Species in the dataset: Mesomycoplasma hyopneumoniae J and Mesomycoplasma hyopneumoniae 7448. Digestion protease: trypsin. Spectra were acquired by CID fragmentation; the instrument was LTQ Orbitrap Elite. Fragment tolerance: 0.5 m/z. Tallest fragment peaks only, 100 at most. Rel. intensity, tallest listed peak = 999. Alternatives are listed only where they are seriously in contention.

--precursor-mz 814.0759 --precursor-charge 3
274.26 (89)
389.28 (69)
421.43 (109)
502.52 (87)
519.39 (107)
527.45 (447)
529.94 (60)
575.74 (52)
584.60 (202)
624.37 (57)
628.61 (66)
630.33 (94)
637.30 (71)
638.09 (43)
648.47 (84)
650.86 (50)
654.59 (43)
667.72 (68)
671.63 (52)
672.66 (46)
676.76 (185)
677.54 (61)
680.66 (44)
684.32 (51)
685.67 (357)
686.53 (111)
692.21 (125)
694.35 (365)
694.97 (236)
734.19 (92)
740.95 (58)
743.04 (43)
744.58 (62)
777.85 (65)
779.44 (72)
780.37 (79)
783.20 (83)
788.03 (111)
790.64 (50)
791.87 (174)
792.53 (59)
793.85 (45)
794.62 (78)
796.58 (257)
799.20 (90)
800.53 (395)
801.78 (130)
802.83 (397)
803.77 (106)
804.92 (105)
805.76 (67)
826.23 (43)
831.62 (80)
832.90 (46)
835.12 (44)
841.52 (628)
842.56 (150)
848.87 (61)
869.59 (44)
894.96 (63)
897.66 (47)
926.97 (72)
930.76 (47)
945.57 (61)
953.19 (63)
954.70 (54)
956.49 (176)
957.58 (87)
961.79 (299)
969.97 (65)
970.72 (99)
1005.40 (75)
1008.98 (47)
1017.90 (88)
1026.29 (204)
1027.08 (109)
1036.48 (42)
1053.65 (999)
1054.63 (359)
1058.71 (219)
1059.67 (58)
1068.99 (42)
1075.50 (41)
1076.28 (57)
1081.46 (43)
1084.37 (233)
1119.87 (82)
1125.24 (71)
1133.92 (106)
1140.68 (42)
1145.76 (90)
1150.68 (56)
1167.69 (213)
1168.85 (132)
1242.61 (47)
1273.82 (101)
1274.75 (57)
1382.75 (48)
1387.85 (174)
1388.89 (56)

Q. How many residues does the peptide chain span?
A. Residue count: 22.

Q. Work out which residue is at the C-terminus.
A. It is arginine (R).

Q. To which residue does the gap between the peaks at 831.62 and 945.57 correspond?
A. Subtraction gives 113.95, which matches the residue mass of asparagine (N) (114.04).

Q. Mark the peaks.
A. 274.26 (y2 +VR), 389.28 (y3 +D), 502.52 (y4 +I), 630.33 (y5 +Q), 744.58 (y6 +N), 841.52 (y7 +P), 421.43 (y7(2+)), 956.49 (y8 +D), 1053.65 (y9 +P), 527.45 (y9(2+)), 1167.69 (y10 +N), 584.60 (y10(2+)), 648.47 (y11(2+) +Q), 1382.75 (y12 +S), 692.21 (y12(2+)), 869.59 (y15(2+) +QNL), 961.79 (y17(2+) +PS), 519.39 (b5), 831.62 (b8 +PSQ), 945.57 (b9 +N), 1058.71 (b10 +L), 529.94 (b10(2+)), 1145.76 (b11 +S), 1273.82 (b12 +Q), 1387.85 (b13 +N), 694.35 (b13(2+)), 743.04 (b14(2+) +P), 800.53 (b15(2+) +D), 1084.37 (b20(2+)), 1133.92 (b21(2+) +V), 1150.68 (y10-NH3), 796.58 (y14-H2O(2+)), 685.67 (b13-H2O(2+)), 734.19 (b14-H2O(2+)), 842.56 (y7 13C), 957.58 (y8 13C), 1054.63 (y9 13C), 1059.67 (b10 13C), 1168.85 (y10 13C), 1274.75 (b12 13C), 1388.89 (b13 13C)

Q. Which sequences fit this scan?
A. KTTTSPSQNLSQNPDPNQIDVR (firm, 99%)